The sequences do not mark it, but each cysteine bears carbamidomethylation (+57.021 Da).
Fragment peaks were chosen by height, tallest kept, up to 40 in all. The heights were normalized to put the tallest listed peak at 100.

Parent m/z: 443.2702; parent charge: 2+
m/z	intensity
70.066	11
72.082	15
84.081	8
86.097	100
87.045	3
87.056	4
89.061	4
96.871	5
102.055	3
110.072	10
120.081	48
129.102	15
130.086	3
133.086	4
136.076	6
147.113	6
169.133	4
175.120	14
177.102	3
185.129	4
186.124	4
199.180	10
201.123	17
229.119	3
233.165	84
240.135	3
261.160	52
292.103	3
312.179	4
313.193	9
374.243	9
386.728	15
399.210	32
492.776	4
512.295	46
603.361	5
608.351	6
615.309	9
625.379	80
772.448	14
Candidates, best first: {"LFLLSHR": "confident"}
PTMs: none
Share of listed intensity explained: 79%
Protein match: Anaphase-promoting complex subunit CDC16 (CDC16, P09798)
Location: 516-522
Taxon: Saccharomyces cerevisiae
Marked peaks: [(86.097, "L/I immonium"), (110.072, "H immonium"), (120.081, "F immonium"), (175.120, "y1"), (201.123, "int. LS"), (233.165, "a2"), (261.160, "b2"), (312.179, "y2"), (313.193, "y5++"), (374.243, "b3"), (386.728, "y6++"), (399.210, "y3"), (512.295, "y4"), (608.351, "y5-NH3"), (625.379, "y5"), (772.448, "y6")]

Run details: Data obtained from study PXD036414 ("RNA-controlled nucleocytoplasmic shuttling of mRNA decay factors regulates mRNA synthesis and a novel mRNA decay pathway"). Organism of origin: Saccharomyces cerevisiae. The sample was digested using trypsin. Fragmentation by HCD; spectra measured on Q Exactive.